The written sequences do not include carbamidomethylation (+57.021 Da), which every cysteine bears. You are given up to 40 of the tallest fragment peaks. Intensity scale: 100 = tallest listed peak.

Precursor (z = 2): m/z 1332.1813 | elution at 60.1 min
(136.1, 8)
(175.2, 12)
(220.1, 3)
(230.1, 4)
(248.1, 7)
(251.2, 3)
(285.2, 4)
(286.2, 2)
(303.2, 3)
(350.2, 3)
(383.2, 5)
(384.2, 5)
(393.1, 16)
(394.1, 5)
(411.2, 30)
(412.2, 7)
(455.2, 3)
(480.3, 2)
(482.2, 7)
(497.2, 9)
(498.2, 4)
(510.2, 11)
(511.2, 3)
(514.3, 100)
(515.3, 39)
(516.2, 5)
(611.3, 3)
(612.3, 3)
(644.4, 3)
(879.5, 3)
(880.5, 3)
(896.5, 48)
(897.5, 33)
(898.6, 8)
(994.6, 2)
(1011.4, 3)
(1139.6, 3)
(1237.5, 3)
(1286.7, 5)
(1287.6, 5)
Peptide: CSYVVTNGLGINVFKDPVADPNKR
Confidence in the match: 90%
Other possibilities: n/a
Mods: only the fixed ones; Calculated monoisotopic mass: 2662.3537 Da; Error: -2.1 ppm; Backbone bonds with an ion: 10 of 23; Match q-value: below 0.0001; Protein's organism: Homo sapiens
What each peak is:
(136.1, 8) (immonium Y)
(175.2, 12) (y1)
(220.1, 3) (a2)
(230.1, 4) (b2-18)
(248.1, 7) (b2)
(251.2, 3) (unassigned)
(285.2, 4) (y2-18)
(286.2, 2) (unassigned)
(303.2, 3) (y2)
(350.2, 3) (unassigned)
(383.2, 5) (a3)
(384.2, 5) (unassigned)
(393.1, 16) (b3-18)
(394.1, 5) (unassigned)
(411.2, 30) (b3)
(412.2, 7) (b3+i)
(455.2, 3) (unassigned)
(480.3, 2) (unassigned)
(482.2, 7) (a4)
(497.2, 9) (y4-17)
(498.2, 4) (y4-17+i)
(510.2, 11) (b4)
(511.2, 3) (b4+i)
(514.3, 100) (y4)
(515.3, 39) (y4+i)
(516.2, 5) (unassigned)
(611.3, 3) (y5-18)
(612.3, 3) (unassigned)
(644.4, 3) (unassigned)
(879.5, 3) (y8-17)
(880.5, 3) (unassigned)
(896.5, 48) (y8)
(897.5, 33) (y8+i)
(898.6, 8) (unassigned)
(994.6, 2) (unassigned)
(1011.4, 3) (y9)
(1139.6, 3) (y10)
(1237.5, 3) (unassigned)
(1286.7, 5) (y11)
(1287.6, 5) (y11+i)

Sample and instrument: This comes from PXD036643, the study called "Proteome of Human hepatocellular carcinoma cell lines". Sample source (organism): Homo sapiens. The sample: run type: fraction series; strain: HCCLM3; material: cultured cells; health: hepatocellular carcinoma; medium: DMEM with 10% fetal bovine serum; extract: whole-cell lysate tryptic peptides, high-pH reversed-phase fractionated; fraction: 1. The protein sample was treated with trypsin for digestion. The fragmentation method was HCD, and the measurements were made on Q Exactive HF. Fragment m/z values are accurate only to about 0.5.